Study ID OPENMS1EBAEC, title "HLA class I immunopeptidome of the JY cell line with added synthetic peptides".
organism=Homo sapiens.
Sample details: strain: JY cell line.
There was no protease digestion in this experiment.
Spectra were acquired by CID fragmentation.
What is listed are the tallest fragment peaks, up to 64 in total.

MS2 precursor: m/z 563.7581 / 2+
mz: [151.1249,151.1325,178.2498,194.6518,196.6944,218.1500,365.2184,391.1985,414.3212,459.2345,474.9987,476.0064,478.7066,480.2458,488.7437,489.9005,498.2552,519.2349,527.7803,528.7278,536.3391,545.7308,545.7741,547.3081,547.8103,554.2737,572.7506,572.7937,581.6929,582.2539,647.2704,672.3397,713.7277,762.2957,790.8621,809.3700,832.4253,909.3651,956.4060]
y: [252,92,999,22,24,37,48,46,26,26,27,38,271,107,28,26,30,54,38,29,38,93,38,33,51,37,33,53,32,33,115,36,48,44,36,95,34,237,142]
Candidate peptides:
1) GLM[Oxidation]DDVDFKA - high
Molecular formula: C48H75N11O18S | Monoisotopic mass: 1125.5012 Da | Precursor mass error: +0.4 ppm | Protein's organism: Homo sapiens | Measured neutral mass: 1125.502 Da | Residues the ladder does not order: G1-L2, D4-V6
Fragment annotation: 218.1500 [y2] | 365.2184 [y3] | 391.1985 [int. DFK] | 478.7066 [y8^2] | 480.2458 [y4] | 519.2349 [b9^2] | 647.2704 [b6] | 762.2957 [b7] | 809.3700 [y7] | 909.3651 [b8] | 956.4060 [y8]